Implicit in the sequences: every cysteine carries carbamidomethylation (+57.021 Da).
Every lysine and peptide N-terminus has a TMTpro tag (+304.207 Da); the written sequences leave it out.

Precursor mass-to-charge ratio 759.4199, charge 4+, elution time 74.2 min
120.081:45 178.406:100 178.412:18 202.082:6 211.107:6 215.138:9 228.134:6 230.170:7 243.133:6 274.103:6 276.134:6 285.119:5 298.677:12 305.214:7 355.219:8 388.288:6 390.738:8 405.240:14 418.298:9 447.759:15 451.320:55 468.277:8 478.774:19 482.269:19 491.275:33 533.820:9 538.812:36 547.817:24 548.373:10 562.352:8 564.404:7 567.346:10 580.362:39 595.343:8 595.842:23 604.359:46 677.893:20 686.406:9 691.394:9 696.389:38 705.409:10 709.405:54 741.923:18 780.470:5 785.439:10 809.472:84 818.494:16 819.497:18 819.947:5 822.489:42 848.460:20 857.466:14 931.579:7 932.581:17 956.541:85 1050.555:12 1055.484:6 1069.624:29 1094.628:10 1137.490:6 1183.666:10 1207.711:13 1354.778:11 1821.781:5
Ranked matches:
1. GPHLANSILFQSSGLTN(deam)GIIEEK, probability 85%
Mods: deamidation on N17; Chemical formula: C123[13C]14H222N30[15N]4O42; Calculated mass: 3033.6632 Da; Matched intensity: 53%; Bonds covered: 16 of 22; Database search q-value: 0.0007; From protein: Guanine nucleotide-binding protein-like 3 (GNL3, Q9BVP2); Observed mass: 3033.650 Da; Stretches of unproven order: G1-H3, S13-G14, L15-G18
Fragment assignments:
120.081 Imm-F
202.082 int. NS
215.138 int. LT
243.133 int. IE
274.103 int. TN(deam)G
276.134 int. FQ
298.677 b3²⁺
305.214 whole tag
355.219 b4²⁺
390.738 b5²⁺
447.759 b6²⁺
451.320 y1
482.269 b7-H2O²⁺
491.275 b7²⁺
538.812 b8-H2O²⁺
547.817 b8²⁺
562.352 y2-H2O
580.362 y2
595.842 b9-NH3²⁺
604.359 b9²⁺
677.893 b10²⁺
691.394 y3-H2O
709.405 y3
741.923 b11²⁺
780.470 b5
785.439 b12²⁺
819.947 b13-H2O²⁺
822.489 y4
848.460 b14-H2O²⁺
857.466 b14²⁺
1050.555 b18²⁺
1094.628 b8
1207.711 b9
1354.778 b10

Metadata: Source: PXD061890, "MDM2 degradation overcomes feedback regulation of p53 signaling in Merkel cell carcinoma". Species of origin: Homo sapiens. The protease here was trypsin. Acquired on Orbitrap Fusion Lumos with HCD.